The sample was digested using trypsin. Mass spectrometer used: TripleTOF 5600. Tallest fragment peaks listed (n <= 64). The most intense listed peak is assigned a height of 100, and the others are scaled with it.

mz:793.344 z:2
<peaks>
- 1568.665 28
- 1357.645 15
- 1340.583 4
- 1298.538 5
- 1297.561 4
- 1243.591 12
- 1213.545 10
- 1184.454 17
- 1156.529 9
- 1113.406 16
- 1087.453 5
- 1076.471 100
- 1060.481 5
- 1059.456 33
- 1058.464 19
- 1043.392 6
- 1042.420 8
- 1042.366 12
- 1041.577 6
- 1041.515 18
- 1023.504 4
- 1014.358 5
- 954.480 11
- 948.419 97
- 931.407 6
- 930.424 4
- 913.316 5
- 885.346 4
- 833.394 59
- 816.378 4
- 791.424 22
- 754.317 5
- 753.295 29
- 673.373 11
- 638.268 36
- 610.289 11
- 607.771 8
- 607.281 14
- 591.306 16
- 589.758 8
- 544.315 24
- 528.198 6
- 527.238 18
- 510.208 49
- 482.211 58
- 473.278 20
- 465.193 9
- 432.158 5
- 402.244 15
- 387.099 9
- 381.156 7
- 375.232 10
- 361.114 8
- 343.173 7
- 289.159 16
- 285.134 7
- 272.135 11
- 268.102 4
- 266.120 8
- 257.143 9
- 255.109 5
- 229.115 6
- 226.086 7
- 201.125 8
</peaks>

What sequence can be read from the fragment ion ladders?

Neutral precursor mass: 1584.673 Da, from m/z 793.344 at charge 2+.

Here is the y series, read from the C-terminus and starting from water plus a proton (19.018):
y2 289.159: +270.141 = a gap that could be N + R
y3 402.244: +113.085 = L/I
y4 473.278: +71.034 = A
y5 544.315: +71.037 = A
y6 673.373: +129.058 = E
y7 833.394: +160.021 = C(+57.02)
y8 948.419: +115.025 = D
y9 1076.471: +128.052 = Q
y10 1213.545: +137.074 = H
Last y -> MH+ (whole peptide): 372.14 = an unresolved gap

b fragments, read from the N-terminus, starting with one proton (1.007):
b? 226.086: +225.079 = an unresolved gap
b? 510.208: +284.122 = a gap that could be F + H
b? 638.268: +128.060 = Q
b? 753.295: +115.027 = D
b? 913.316: +160.021 = C(+57.02)
b? 1042.366: +129.050 = E
b? 1113.406: +71.040 = A
b? 1184.454: +71.048 = A
From the final b ion to the full peptide (MH+, water subtracted): 383.22 = an unresolved gap

Across the two ladders, b 226.086 to the complement of y 1213.545: 147.06 = F

That gives [225.079]FHQDC(cam)EAAL[270.141]; these steps do not settle the rest. Each L may be isoleucine.

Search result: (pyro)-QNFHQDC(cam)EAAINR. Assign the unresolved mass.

(pyro)-QN weighs 225.075, for the gap of 225.079.
NR weighs 270.144, for the gap of 270.141.
The peptide's calculated mass is 1584.674 Da.

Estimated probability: 0.99
Assigned peaks: 289.159 is y2 +NR; 402.244 is y3 +I; 473.278 is y4 +A; 544.315 is y5 +A; 673.373 is y6 +E; 833.394 is y7 +C(cam); 948.419 is y8 +D; 1076.471 is y9 +Q; 1213.545 is y10 +H; 607.281 is y10 2+; 226.086 is b2 +(pyro)-QN; 510.208 is b4 +FH; 638.268 is b5 +Q; 753.295 is b6 +D; 913.316 is b7 +C(cam); 1042.366 is b8 +E; 1113.406 is b9 +A; 1184.454 is b10 +A; 272.135 is y2-NH3; 816.378 is y7-NH3; 930.424 is y8-H2O; 931.407 is y8-NH3; 1058.464 is y9-H2O; 1059.456 is y9-NH3; 482.211 is a4; 285.134 is int(FH); 361.114 is int(C(cam)EA); 527.238 is int(NFHQ)